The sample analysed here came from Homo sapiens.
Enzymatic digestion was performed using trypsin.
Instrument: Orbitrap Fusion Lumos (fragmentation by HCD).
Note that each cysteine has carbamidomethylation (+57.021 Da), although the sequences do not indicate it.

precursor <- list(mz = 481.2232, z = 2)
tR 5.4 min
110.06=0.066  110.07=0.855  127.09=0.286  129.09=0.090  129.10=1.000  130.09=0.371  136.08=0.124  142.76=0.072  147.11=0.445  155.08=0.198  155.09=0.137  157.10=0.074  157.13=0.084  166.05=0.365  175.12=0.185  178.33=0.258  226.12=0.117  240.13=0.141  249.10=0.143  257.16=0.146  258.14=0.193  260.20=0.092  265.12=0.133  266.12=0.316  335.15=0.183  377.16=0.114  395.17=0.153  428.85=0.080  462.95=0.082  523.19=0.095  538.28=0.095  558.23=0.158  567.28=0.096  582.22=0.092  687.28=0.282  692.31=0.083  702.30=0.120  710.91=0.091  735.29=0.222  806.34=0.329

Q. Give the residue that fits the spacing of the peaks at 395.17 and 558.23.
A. The match is tyrosine (Y): gap 163.06, residue mass 163.06.

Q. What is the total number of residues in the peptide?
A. 7 amino acid residues.

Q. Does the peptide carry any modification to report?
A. No, there is none to report.

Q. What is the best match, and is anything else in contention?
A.
1) HQEYEQK | fairly confident, 95%

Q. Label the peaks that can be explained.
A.
| m/z | ion |
|---|---|
| 147.11 | y1 +K |
| 567.28 | y4 +YEQ |
| 266.12 | b2 +HQ |
| 395.17 | b3 +E |
| 558.23 | b4 +Y |
| 687.28 | b5 +E |
| 129.10 | y1-H2O |
| 130.09 | y1-NH3 |
| 257.16 | y2-H2O |
| 258.14 | y2-NH3 |
| 249.10 | b2-NH3 |
| 377.16 | b3-H2O |
| 110.07 | H immonium |
| 136.08 | Y immonium |